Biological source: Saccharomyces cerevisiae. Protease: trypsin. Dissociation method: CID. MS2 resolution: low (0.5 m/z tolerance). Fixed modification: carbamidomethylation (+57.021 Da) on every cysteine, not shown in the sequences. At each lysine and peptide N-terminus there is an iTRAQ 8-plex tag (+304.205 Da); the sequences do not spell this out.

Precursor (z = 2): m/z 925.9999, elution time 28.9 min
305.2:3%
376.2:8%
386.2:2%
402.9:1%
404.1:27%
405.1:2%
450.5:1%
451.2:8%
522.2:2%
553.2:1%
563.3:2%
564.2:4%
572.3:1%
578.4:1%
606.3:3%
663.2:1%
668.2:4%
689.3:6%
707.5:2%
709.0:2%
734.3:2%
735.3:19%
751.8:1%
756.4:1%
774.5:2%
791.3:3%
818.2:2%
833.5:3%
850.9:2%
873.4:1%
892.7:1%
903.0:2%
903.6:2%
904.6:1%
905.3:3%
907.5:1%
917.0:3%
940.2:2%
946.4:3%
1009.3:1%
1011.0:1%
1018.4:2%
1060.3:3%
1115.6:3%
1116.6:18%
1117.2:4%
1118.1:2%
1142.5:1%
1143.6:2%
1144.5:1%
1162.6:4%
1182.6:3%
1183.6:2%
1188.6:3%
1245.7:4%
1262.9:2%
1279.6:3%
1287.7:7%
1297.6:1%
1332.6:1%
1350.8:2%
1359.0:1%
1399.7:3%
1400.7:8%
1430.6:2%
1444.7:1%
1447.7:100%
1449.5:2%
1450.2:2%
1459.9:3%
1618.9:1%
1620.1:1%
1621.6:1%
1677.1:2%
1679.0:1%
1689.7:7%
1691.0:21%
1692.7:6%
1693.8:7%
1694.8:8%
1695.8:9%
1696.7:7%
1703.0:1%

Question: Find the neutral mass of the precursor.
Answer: A neutral mass of 1849.985 Da follows from (m/z − 1.00728) × 2.

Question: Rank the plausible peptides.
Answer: VPANFISEGLDQTR
Match probability: 99%

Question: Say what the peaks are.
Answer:
1447.7 → y13+ or b11+
404.1 → y3+ or b1+
376.2 → a1+
689.3 → y6+
668.2 → b4-H2O+
1162.6 → b8+
833.5 → b5+
946.4 → b6+
1279.6 → y11+
917.0 → prec-H2O++
905.3 → y8+
1018.4 → y9+
386.2 → y3-H2O+
818.2 → y7+

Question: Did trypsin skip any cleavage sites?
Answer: Zero.

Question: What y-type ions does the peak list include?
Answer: y6, y7, y8, y9 and y11.

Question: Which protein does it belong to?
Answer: Isoleucine--tRNA ligase, cytoplasmic (ILS1, P09436), residues 554 to 567.

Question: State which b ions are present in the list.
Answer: b5, b6 and b8.